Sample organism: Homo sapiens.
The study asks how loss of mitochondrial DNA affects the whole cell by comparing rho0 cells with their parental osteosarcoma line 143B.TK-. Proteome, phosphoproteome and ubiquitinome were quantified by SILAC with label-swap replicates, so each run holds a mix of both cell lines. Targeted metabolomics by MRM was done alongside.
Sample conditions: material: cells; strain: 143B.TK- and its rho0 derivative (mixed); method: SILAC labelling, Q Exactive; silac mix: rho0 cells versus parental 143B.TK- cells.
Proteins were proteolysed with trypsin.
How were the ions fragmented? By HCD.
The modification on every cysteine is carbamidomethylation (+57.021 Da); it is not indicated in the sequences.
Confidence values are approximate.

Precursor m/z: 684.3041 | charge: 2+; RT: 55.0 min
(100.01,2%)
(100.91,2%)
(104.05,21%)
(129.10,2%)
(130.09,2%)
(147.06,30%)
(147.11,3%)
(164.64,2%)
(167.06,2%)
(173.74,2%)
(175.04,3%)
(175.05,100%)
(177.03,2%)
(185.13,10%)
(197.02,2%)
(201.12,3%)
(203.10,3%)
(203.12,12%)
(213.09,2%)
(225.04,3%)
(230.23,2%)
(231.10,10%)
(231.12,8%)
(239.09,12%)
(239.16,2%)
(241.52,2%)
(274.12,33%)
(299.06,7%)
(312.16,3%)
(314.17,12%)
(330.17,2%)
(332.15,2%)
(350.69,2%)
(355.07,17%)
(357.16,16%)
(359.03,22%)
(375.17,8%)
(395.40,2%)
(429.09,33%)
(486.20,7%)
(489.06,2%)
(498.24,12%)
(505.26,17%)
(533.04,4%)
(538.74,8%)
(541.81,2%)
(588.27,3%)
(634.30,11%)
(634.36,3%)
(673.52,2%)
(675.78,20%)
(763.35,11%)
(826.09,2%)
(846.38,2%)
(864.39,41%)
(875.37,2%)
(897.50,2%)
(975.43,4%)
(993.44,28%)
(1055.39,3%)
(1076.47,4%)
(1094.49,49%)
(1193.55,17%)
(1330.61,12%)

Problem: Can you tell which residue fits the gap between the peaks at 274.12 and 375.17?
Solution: The gap equals 101.05 and corresponds to threonine (T), which has a residue mass of 101.05.

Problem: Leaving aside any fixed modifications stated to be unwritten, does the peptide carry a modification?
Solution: Yes, the following: carbamylation on the N-terminus.

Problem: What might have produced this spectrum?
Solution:
1) (carb)-MVTETEETQEK	0.99

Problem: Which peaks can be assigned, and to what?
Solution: [(147.11, "y1"), (505.26, "y4"), (634.30, "y5"), (763.35, "y6"), (864.39, "y7"), (993.44, "y8"), (1094.49, "y9"), (1193.55, "y10"), (175.05, "b1"), (274.12, "b2"), (375.17, "b3"), (129.10, "y1-H2O"), (130.09, "y1-NH3"), (846.38, "y7-H2O"), (975.43, "y8-H2O"), (1076.47, "y9-H2O"), (538.74, "y9-H2O(2+)"), (588.27, "y10-H2O(2+)"), (357.16, "b3-H2O"), (486.20, "b4-H2O"), (147.06, "a1"), (201.12, "internal VT"), (203.10, "internal TE-CO"), (213.09, "internal TE-H2O"), (231.10, "internal TE"), (312.16, "internal VTE-H2O"), (330.17, "internal VTE"), (332.15, "internal TET"), (104.05, "Imm-M")]